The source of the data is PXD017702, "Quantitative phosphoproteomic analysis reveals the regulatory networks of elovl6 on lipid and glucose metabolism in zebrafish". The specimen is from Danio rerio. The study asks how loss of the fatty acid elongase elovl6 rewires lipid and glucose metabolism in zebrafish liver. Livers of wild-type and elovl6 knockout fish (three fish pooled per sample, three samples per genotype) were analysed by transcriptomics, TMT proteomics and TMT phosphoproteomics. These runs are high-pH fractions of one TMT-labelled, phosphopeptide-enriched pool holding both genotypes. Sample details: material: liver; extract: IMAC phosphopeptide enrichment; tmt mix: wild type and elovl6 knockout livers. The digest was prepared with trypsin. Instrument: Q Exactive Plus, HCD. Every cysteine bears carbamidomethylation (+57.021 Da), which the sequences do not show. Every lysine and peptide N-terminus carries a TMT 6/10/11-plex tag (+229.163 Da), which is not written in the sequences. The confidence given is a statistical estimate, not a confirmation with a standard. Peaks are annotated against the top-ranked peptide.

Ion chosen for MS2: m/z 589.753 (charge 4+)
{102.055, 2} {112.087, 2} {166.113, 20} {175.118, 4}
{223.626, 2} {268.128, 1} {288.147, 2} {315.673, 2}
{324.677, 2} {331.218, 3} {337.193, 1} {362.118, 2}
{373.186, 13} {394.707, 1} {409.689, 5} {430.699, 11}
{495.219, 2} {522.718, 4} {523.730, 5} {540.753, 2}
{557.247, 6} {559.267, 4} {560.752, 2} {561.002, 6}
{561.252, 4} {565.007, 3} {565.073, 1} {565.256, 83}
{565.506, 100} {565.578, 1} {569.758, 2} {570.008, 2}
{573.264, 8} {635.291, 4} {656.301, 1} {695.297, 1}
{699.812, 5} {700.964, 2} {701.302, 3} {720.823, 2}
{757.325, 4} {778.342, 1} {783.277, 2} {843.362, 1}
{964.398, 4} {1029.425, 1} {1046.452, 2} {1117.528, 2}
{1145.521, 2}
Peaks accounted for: 175.12 [y1]; 331.22 [y2]; 166.11 [y2++]; 223.63 [y3++]; 288.15 [y4++]; 409.69 [y6++]; 315.67 [b3++]; 373.19 [b4++]; 430.70 [b5++]; 495.22 [b6++]; 1046.45 [b7]; 523.73 [b7++]; 1145.52 [b8]; 573.26 [b8++]; 557.25 [y9-H3PO4++]; 635.29 [y11-H3PO4++]; 699.81 [y12-H3PO4++]; 757.33 [y13-H3PO4++]; 843.36 [b5-NH3]; 1029.43 [b7-NH3]; 656.30 [b10-H3PO4++]; 720.82 [b11-H3PO4++]; 964.40 [b15-H3PO4++]; 1117.53 [a8]; 565.26 [precursor-H3PO4++++]; 102.06 [imm(E)]; 112.09 [imm(R-NH3)]; 565.51 [precursor-H3PO4++++ isotope]
Proposed peptide: ERDDDEGVPS[Phospho]ENEEDRR
Conf.: 99%
Alternative assignments: -
Mods: phosphorylation on S10
Elemental formula: C86[13C]4H144N28[15N]O43P
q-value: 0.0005
Protein's organism: Danio rerio
Precursor neutral mass: 2354.983 Da